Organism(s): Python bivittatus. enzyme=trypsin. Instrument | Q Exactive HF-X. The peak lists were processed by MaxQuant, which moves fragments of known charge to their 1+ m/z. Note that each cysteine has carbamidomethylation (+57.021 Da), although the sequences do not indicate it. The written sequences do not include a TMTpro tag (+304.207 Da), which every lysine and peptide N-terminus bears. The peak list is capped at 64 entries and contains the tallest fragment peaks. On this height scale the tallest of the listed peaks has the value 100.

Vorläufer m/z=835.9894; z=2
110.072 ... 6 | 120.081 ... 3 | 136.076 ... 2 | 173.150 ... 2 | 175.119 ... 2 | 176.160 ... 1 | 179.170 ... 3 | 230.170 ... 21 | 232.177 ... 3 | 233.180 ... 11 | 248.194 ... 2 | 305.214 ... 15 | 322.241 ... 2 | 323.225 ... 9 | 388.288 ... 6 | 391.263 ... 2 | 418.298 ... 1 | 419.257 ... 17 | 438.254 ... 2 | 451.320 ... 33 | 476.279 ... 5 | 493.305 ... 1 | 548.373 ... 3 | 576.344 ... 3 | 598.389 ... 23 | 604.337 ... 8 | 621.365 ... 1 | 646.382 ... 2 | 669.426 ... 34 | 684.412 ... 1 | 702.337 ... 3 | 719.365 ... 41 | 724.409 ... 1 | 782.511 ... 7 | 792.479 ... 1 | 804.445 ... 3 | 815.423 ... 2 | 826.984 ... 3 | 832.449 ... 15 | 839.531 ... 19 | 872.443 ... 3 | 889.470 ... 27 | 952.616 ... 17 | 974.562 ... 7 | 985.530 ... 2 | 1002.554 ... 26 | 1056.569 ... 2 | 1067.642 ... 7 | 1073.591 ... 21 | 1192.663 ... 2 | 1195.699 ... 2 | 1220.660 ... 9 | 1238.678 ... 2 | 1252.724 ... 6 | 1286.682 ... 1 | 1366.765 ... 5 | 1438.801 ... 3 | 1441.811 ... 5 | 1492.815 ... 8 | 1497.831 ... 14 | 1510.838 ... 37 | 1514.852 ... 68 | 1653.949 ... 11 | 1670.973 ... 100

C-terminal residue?
Lysine, K.

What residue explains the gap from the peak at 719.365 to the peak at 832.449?
The spacing comes out at 113.084. That corresponds to leucine or isoleucine (L/I), residue mass 113.084.

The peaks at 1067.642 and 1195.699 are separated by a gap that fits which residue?
Peak-to-peak difference 128.057; matches glutamine (Q), residue mass 128.059.

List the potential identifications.
NGQDLGIAFK
Posterior probability: 99%

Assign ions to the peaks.
F immonium 120.081
tag ion 305.214
a(1) 391.263
b(1) 419.257
y(1) 451.320
b(2) 476.279
a(3) 576.344
y(2) 598.389
b(3) 604.337
y(3) 669.426
b(4)-NH3 702.337
b(4) 719.365
y(4) 782.511
b(5)-NH3 815.423
prec-H2O++ 826.984
b(5) 832.449
y(5) 839.531
b(6)-NH3 872.443
b(6) 889.470
y(6) 952.616
a(7) 974.562
b(7)-NH3 985.530
b(7) 1002.554
b(8)-NH3 1056.569
y(7) 1067.642
b(8) 1073.591
a(9) 1192.663
y(8) 1195.699
b(9) 1220.660
y(9) 1252.724
prec 1670.973

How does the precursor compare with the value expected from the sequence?
Taking 835.9897 as the calculated m/z, the error equals -0.4 ppm.